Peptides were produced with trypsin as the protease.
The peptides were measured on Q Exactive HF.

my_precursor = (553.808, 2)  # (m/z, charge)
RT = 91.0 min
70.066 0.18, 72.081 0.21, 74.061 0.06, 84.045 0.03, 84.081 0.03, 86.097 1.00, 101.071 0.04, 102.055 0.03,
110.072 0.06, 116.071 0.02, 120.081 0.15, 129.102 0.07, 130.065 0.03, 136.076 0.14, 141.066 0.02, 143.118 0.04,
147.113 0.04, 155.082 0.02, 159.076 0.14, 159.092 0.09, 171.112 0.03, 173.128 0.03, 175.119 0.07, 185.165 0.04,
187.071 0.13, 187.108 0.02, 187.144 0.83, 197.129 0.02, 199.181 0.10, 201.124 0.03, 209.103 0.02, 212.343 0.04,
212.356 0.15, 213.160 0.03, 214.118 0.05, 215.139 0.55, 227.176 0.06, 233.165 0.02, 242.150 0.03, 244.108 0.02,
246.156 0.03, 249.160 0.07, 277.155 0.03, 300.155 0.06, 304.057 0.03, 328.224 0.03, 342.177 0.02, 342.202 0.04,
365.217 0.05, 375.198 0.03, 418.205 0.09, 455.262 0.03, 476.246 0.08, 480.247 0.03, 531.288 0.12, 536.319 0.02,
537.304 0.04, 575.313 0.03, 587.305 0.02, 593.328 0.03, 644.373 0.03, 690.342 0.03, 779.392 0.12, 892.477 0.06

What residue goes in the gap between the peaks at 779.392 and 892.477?
The gap comes to 113.085. The residue that fits is leucine or isoleucine (L/I), residue mass 113.084.

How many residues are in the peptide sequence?
10 residues in total.

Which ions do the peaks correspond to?
y1 +K = 147.113, y3 +FA = 365.217, y4 +D = 480.247, y5 +I = 593.328, y7 +GE = 779.392, y8 +I = 892.477, b2 +TL = 215.139, b3 +I = 328.224, y1-18 = 129.102, y2-17 = 201.124, y5-18 = 575.313, b2-18 = 197.129, a1 = 74.061, a2 = 187.144, IG-28 internal = 143.118, GE-28 internal = 159.076, IG internal = 171.112, GE internal = 187.071, LI-28 internal = 199.181, LI internal = 227.176, IGE internal = 300.155, Imm-E-18 = 84.045, Imm-K-17 = 84.081, Imm-L/I = 86.097, Imm-E = 102.055, Imm-F = 120.081

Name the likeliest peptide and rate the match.
TLIGEIDFAK
How sure: 99%